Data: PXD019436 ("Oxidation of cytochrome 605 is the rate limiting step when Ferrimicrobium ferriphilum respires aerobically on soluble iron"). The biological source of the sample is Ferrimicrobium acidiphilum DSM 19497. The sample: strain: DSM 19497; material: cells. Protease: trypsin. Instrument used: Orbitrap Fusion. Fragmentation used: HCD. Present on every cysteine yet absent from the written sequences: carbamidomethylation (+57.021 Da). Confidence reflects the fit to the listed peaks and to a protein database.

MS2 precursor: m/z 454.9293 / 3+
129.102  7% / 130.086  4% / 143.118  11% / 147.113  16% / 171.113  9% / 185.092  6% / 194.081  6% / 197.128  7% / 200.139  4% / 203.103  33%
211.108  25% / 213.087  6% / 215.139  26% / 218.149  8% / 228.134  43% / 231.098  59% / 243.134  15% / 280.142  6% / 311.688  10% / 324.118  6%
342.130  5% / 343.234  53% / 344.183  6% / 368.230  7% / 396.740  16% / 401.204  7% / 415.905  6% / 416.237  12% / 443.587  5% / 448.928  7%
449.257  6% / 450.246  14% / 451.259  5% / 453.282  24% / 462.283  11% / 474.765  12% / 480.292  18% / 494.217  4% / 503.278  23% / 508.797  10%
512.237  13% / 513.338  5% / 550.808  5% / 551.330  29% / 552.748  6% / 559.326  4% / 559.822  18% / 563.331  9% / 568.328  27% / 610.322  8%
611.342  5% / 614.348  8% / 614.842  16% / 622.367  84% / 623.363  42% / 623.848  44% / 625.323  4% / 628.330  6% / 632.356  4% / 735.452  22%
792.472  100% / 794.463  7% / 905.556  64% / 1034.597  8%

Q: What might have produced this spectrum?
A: VQTELGLAAHPVK (99%)

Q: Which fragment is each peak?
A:
147.11: y1
343.23: y3
480.29: y4
551.33: y5
622.37: y6
311.69: y6++
735.45: y7
368.23: y7++
792.47: y8
396.74: y8++
905.56: y9
453.28: y9++
1034.60: y10
568.33: y11++
632.36: y12++
228.13: b2
628.33: b6
129.10: y1-H2O
130.09: y1-NH3
462.28: y4-H2O
508.80: y10-H2O++
559.33: y11-H2O++
623.85: y12-NH3++
211.11: b2-NH3
610.32: b6-H2O
200.14: a2
448.93: p-H2O+++
449.26: p-NH3+++
143.12: internal-LG-CO
171.11: internal-LG
197.13: internal-PV
203.10: internal-TE-CO
213.09: internal-TE-H2O
215.14: internal-EL-CO
231.10: internal-TE
243.13: internal-EL
280.14: internal-AAH
344.18: internal-TEL
401.20: internal-TELG

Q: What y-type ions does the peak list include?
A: y1, y3, y4, y5, y6, y7, y8, y9, y10, y11 and y12.

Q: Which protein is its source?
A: Alanine dehydrogenase (ala, A0A0D8FUM8), residues 164 to 176.

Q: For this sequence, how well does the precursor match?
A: The m/z calculates to 454.9295, so the error is -0.5 ppm.

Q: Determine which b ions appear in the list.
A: b2 and b6.